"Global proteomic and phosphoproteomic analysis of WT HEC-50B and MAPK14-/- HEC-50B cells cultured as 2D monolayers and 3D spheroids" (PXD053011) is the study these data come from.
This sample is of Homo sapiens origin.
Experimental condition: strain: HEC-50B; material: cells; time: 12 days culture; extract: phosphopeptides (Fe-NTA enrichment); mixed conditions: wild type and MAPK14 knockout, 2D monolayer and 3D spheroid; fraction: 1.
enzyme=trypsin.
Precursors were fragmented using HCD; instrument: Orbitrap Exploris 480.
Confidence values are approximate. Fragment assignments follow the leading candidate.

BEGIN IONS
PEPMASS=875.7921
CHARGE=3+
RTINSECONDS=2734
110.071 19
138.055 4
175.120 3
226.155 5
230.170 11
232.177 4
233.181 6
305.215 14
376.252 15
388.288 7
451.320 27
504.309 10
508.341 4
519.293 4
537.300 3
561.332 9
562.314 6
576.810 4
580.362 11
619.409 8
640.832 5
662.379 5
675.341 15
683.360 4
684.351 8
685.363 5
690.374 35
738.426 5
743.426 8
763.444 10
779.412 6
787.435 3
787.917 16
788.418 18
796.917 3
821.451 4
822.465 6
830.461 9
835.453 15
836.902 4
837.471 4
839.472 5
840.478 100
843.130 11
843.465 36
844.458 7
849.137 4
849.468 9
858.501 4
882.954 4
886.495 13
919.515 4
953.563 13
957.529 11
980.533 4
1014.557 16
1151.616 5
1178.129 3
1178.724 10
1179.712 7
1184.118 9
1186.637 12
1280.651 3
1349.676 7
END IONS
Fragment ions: 840.48 y4, 451.32 y1, 305.22 cleaved tag, 953.56 y5, 580.36 y2, 844.46 b5, 822.47 y4-H2O, 562.31 b2, 882.95 y12-NH3++, 787.44 b4
Assignment: [TMTpro]-QEPQGQEIQSENLIM[Oxidation]EK[TMTpro] (85%)
Formula: C99[13C]14H187N25[15N]4O39S
Precursor mass error: -2.6 ppm
Bonds covered: 7 of 16
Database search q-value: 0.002
Species: Homo sapiens
Observed mass: 2624.354 Da